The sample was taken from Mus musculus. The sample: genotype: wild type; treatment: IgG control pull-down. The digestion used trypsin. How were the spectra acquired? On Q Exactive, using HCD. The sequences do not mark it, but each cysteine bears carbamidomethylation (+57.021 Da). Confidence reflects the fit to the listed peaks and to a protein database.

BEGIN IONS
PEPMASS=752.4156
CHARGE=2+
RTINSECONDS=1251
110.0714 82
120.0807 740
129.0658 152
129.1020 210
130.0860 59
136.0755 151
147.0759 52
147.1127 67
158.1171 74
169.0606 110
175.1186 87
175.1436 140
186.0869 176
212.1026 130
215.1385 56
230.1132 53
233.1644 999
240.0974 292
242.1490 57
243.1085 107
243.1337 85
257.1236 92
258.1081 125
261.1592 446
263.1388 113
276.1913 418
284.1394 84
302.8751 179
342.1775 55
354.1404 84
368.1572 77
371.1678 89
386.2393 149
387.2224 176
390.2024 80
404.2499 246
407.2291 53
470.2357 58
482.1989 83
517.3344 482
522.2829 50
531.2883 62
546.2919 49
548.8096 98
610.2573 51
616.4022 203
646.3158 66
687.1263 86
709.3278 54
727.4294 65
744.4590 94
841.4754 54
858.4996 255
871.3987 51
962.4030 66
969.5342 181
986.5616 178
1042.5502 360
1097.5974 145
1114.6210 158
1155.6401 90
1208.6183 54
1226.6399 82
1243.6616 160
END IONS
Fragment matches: 120.0807 (imm. F), 129.1020 (y1-H2O), 130.0860 (y1-NH3), 147.1127 (y1), 215.1385 (int. LE-CO), 230.1132 (int. EQ-CO), 233.1644 (a2), 240.0974 (int. EQ-H2O), 243.1085 (int. QN), 243.1337 (int. LE), 257.1236 (int. QQ), 258.1081 (int. EQ), 261.1592 (b2), 386.2393 (y3-H2O), 390.2024 (b3), 404.2499 (y3), 517.3344 (y4), 548.8096 (y9-H2O(2+)), 616.4022 (y5), 646.3158 (b5), 727.4294 (y6-NH3), 744.4590 (y6), 841.4754 (y7-NH3), 858.4996 (y7), 871.3987 (b7-NH3), 969.5342 (y8-NH3), 986.5616 (y8), 1097.5974 (y9-NH3), 1114.6210 (y9), 1226.6399 (y10-NH3), 1243.6616 (y10)
Ranking:
- FLEQQNQVLRTK, very strong
Chemical formula: C66H110N20O20
Calculated monoisotopic mass: 1502.8205 Da
Precursor error: -2.6 ppm
Share of listed intensity explained: 63%
Bond coverage: 9 of 11
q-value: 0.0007
From protein: Keratin, type II cytoskeletal 2 epidermal (Krt2, Q3TTY5)
Taxon: Mus musculus
Order not fixed by the main ion series: F1-L2, R10-T11